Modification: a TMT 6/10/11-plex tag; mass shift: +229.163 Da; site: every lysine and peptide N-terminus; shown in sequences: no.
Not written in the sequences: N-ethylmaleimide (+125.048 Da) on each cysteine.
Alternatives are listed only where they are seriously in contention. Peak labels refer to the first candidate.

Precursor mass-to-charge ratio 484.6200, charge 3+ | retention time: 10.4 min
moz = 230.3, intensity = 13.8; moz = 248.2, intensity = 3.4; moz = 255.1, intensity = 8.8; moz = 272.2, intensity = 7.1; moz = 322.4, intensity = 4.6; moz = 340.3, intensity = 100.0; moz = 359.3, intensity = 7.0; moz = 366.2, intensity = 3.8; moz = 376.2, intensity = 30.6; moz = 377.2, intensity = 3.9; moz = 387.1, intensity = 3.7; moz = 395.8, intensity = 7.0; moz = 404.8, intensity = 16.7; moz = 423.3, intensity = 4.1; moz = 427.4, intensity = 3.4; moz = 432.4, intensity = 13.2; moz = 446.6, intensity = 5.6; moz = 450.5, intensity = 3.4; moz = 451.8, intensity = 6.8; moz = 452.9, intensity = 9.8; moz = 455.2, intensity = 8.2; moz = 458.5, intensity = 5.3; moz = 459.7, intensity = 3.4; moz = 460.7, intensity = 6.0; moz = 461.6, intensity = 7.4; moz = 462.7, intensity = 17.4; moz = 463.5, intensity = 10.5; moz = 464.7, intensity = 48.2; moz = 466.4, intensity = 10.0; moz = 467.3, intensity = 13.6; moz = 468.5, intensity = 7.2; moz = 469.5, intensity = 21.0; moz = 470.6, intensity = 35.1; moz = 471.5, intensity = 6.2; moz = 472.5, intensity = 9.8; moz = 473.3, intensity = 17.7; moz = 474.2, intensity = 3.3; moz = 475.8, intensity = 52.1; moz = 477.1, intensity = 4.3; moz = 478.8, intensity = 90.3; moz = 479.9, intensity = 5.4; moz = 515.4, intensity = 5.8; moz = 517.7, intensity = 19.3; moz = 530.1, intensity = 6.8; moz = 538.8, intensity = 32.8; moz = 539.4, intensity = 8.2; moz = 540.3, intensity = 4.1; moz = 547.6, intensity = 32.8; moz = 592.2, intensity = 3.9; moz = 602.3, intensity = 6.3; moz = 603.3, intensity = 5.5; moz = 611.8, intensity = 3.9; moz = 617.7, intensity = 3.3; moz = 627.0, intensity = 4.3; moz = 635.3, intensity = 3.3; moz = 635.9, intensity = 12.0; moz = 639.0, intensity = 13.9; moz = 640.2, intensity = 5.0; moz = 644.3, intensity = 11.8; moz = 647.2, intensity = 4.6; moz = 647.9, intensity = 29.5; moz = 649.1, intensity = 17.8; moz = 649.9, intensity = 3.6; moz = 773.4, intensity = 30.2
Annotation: {"340.3": "y3 2+", "376.2": "y1", "377.2": "y1 isotope", "404.8": "y4 2+", "469.5": "y5 2+", "478.8": "precursor-H2O 3+", "538.8": "b6 2+", "547.6": "y6 2+", "644.3": "b3", "773.4": "b4"}
Potential peptides:
* EREEFRK 0.99
Molecular formula: C58[13C]8H108N16[15N]2O18; Monoisotopic mass: 1450.8298 Da; Explained intensity: 41%; Backbone bonds with an ion: 5 of 6; Precursor neutral mass: 1450.838 Da

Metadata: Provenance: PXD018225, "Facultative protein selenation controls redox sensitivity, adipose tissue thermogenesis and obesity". This one is from Mus musculus. Proteins were subjected to digestion with trypsin. Acquisition: CID on LTQ Orbitrap Velos. Fragment masses are of low resolution, good to about 0.5 m/z.